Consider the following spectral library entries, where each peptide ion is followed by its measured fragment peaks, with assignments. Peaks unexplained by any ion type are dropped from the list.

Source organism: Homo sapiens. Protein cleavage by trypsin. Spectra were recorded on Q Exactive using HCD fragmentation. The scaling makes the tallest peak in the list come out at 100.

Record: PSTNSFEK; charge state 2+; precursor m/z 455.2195
812.377 ... 100 = y_7+, 794.370 ... 9 = y_7-H2O+, 725.341 ... 42 = y_6+, 624.298 ... 15 = y_5+, 607.272 ... 7 = y_5-NH3+
510.255 ... 26 = y_4+, 487.215 ... 8 = b_5+, 423.222 ... 13 = y_3+, 390.164 ... 6 = int(STNS), 303.130 ... 8 = int(STN)
285.119 ... 9 = int(STN-H2O), 276.155 ... 13 = y_2+, 268.128 ... 6 = b_3-H2O+, 258.145 ... 20 = a_3+, 185.091 ... 22 = b_2+
167.081 ... 7 = b_2-H2O+, 157.097 ... 40 = a_2+, 147.113 ... 51 = y_1+, 130.086 ... 33 = y_1-NH3+, 129.102 ... 35 = y_1-H2O+
120.081 ... 28 = immonium F
Match probability: 0.99